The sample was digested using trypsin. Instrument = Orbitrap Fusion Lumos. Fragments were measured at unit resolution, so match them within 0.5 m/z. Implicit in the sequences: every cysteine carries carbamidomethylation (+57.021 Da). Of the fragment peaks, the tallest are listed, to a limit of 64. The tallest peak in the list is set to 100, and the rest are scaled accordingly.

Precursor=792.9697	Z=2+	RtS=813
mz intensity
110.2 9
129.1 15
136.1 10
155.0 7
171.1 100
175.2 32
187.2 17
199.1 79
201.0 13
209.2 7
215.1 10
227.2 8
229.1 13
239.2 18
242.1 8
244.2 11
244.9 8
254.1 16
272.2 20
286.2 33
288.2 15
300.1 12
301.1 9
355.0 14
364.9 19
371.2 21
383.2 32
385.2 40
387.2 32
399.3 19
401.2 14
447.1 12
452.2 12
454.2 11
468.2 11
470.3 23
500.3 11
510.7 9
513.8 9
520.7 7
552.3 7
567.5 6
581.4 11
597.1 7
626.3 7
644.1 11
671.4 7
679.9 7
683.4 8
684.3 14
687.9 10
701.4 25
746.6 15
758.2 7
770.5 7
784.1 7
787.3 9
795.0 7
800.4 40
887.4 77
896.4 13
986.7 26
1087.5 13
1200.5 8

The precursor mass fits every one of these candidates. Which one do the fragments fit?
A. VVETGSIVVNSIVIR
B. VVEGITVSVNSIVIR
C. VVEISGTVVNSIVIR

The answer is B. Matched b and y ions per candidate: 8 for A, 13 for B and 8 for C.

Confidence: 99%
Ion assignments:
| m/z | ion |
|---|---|
| 171.1 | a2 |
| 175.2 | y1 |
| 199.1 | b2 |
| 288.2 | y2 |
| 300.1 | a3 |
| 385.2 | b4 |
| 387.2 | y3 |
| 470.3 | a5 |
| 500.3 | y4 |
| 581.4 | b6-H2O |
| 683.4 | y6-H2O |
| 684.3 | y6-NH3 |
| 701.4 | y6 |
| 784.1 | parent-H2O(2+) |
| 800.4 | y7 |
| 887.4 | y8 |
| 986.7 | y9 |
| 1087.5 | y10 |
| 1200.5 | y11 |